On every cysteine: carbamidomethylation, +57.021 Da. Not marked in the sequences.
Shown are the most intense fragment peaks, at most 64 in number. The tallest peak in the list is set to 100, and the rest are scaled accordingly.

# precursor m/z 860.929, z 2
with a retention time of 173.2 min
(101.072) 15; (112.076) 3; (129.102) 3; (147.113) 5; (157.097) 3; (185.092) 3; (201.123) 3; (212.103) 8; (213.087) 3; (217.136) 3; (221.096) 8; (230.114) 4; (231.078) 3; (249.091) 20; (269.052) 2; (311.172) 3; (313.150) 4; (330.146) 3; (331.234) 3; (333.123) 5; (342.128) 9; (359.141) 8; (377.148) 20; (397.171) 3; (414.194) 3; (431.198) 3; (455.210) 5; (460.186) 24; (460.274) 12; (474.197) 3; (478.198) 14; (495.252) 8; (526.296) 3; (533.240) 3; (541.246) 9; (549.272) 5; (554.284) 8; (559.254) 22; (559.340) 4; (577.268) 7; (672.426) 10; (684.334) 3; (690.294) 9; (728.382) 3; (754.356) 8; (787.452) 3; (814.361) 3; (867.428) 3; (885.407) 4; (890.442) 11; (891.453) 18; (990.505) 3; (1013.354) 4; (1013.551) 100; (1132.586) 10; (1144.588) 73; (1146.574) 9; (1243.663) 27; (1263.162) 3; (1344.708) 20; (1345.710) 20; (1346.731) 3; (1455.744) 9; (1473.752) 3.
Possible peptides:
#1 M[+15.9949]TQTVMPEDLVEALK - 99%
Modifications: oxidation on M1; Molecular formula: C73H125N17O26S2; Matched intensity: 77%; Backbone bonds with an ion: 11 of 14; Source protein: Peroxisomal multifunctional enzyme type 2 (HSD17B4, P51659); Protein positions: 200-214; Taxon: Homo sapiens; Precursor neutral mass: 1719.843 Da; Stretches of unproven order: M1-T2, P7-E8, A13-L14
Fragment assignments: 101.072 [imm Q], 129.102 [y1-H2O], 147.113 [y1], 185.092 [b2-CH4SO], 201.123 [internal TV], 212.103 [internal TQ-H2O], 221.096 [a2], 230.114 [internal TQ], 231.078 [b2-H2O], 249.091 [b2], 313.150 [b3-CH4SO], 331.234 [y3], 342.128 [internal PED], 359.141 [b3-H2O], 377.148 [b3], 455.210 [internal PEDL], 460.186 [b4-H2O], 460.274 [y4], 478.198 [b4], 549.272 [a5], 554.284 [internal PEDLV], 559.254 [b5-H2O], 559.340 [y5], 577.268 [b5], 672.426 [y6], 690.294 [b6-H2O], 728.382 [y13-NH3++], 787.452 [y7], 1013.551 [y9], 1144.588 [y10], 1243.663 [y11], 1344.708 [y12], 1345.710 [y12 isotope], 1455.744 [y13-NH3]

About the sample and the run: The biological material was derived from Homo sapiens. Sample details: method: Q Exactive, LC-MS/MS. Digest: trypsin. The fragments were produced by HCD.